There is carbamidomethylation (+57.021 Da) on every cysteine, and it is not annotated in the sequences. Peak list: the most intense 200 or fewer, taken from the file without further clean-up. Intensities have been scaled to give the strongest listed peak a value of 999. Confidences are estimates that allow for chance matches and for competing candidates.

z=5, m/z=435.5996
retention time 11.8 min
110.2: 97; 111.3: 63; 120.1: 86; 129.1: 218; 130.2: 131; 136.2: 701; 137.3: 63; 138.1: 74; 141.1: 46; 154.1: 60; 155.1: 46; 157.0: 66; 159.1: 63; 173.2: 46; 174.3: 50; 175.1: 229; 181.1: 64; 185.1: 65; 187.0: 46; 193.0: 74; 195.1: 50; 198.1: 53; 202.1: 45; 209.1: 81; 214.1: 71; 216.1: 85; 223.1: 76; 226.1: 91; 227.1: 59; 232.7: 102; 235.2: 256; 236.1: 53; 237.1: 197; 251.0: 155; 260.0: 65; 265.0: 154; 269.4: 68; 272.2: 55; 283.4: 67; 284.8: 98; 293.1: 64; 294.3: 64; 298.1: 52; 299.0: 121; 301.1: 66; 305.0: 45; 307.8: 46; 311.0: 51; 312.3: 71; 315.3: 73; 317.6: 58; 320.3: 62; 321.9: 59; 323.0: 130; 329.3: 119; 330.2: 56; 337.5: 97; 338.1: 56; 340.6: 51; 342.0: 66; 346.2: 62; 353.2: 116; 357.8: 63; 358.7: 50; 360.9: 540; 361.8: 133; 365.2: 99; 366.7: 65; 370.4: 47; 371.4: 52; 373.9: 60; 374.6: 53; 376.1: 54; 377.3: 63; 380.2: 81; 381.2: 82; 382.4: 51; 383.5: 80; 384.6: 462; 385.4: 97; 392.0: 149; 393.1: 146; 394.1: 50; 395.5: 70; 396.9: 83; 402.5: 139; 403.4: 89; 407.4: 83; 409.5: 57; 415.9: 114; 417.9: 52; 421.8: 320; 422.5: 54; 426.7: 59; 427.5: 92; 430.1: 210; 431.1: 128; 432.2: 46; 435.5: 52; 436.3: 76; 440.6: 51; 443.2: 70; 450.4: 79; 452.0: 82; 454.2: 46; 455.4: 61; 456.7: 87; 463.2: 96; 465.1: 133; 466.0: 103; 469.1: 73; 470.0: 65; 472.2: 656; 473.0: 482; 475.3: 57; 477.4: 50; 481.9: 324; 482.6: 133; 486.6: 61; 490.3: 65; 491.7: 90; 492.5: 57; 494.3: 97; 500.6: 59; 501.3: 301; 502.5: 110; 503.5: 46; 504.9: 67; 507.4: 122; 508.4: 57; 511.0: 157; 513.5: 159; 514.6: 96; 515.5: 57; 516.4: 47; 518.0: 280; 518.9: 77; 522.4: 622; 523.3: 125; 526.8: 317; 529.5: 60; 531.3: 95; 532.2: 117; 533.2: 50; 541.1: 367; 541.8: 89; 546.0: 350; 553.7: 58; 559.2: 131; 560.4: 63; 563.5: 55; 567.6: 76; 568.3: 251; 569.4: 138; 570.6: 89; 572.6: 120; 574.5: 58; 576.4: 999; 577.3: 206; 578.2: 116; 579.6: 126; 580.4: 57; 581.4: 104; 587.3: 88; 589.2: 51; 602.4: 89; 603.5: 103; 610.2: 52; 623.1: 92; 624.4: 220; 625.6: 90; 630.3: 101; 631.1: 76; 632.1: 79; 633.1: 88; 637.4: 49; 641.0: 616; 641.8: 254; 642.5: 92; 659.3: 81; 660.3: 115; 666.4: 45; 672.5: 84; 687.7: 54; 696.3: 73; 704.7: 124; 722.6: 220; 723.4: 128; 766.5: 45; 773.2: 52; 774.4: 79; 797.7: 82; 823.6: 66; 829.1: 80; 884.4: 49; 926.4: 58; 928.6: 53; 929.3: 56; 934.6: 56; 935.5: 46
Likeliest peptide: ASRGEETYEAHCTSTYRR
Confidence: 99%
Theoretical neutral mass: 2172.9607 Da
Precursor mass error: +0.4 ppm
Matched intensity: 23%
Backbone bonds with an ion: 11 of 17
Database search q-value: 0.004
Observed mass: 2172.962 Da
Residues whose order the peaks leave open: A1-S2, G4-E5, C12-T15, Y16-R17
Ion assignments: 110.2: immonium H | 136.2: immonium Y | 159.1: b2 | 175.1: y1 | 315.3: b3 | 384.6: y9+++ | 472.2: y7++ | 481.9: y11+++ | 494.3: y3 | 501.3: b5 | 502.5: b5 iso1 | 541.1: y8++ | 576.4: y9++ | 630.3: b6 | 641.0: y10++ | 722.6: y11++

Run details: The sample comes from Methylorubrum extorquens PA1. Recorded for this sample: strain: PA1; material: bacterial cells; setting: in planta (Arabidopsis thaliana phyllosphere). Digest: trypsin. The instrument in this experiment was Orbitrap Fusion; ions were fragmented by HCD. Fragment masses are of low resolution, good to about 0.5 m/z.